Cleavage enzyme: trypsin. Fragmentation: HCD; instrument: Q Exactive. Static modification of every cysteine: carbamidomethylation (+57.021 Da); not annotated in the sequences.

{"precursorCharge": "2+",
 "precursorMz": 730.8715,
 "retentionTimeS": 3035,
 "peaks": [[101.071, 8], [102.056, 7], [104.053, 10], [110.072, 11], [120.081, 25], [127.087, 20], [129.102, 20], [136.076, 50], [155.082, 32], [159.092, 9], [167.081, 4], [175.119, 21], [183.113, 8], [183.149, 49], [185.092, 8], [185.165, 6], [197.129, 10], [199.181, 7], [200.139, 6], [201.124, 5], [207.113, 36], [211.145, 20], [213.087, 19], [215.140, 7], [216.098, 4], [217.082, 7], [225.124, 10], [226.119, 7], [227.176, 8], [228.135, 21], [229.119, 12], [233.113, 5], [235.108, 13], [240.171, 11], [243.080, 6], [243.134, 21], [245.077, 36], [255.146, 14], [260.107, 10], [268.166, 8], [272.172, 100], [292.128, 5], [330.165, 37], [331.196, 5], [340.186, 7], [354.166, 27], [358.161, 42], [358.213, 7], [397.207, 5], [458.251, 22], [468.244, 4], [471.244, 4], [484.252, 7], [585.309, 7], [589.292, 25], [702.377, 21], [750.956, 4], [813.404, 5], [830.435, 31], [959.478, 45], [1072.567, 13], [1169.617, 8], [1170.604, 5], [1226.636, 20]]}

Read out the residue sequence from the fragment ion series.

The neutral mass of the precursor (m/z 730.8715, 2+) is 1459.728 Da.

y ions in order from the C-terminus, measured from water plus a proton (19.018):
y1 175.119: +156.101 = R
y2 272.172: +97.053 = P
y3 458.251: +186.079 = W
y4 589.292: +131.041 = M
y5 702.377: +113.085 = L/I
y6 830.435: +128.058 = Q
y7 959.478: +129.043 = E
y8 1072.567: +113.089 = L/I
y9 1169.617: +97.050 = P
y10 1226.636: +57.019 = G
MH+ minus the last y ion: 234.10 = possibly A + Y, or F + S, or H + P (order not shown)

b series, reading in from the N-terminus, initial value a proton (1.007):
b2 235.108: +234.101 = possibly A + Y, or F + S, or H + P (order not shown)
b3 292.128: +57.020 = G

Sequence with mass gaps: <gap 234.101>GPLEQLMWPR. Leu and Ile weigh the same, so both are written L.

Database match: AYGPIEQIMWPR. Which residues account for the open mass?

234.101: AY, 234.100 by calculation
Calculated mass 1459.728 Da; observed 1459.728 Da.

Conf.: confident, 99%
Ion assignments: y1 at 175.12; y2 at 272.17; y3 at 458.25; y4 at 589.29; y5 at 702.38; y6 at 830.44; y7 at 959.48; y8 at 1072.57; y9 at 1169.62; y9^2 at 585.31; y10 at 1226.64; b2 at 235.11; b3 at 292.13; y2-NH3 at 255.15; y6-NH3 at 813.40; b5-H2O at 484.25; a2 at 207.11; int(GP-CO) at 127.09; int(GP) at 155.08; int(PI-CO) at 183.15; int(PI) at 211.15; int(IE-CO) at 215.14; int(IE-H2O) at 225.12; int(IE) at 243.13; int(GPI) at 268.17; int(PIE) at 340.19; int(GPIE) at 397.21; int(PIEQ) at 468.24; Imm-Q at 101.07; Imm-E at 102.06; Imm-M at 104.05; Imm-Y at 136.08; Imm-W at 159.09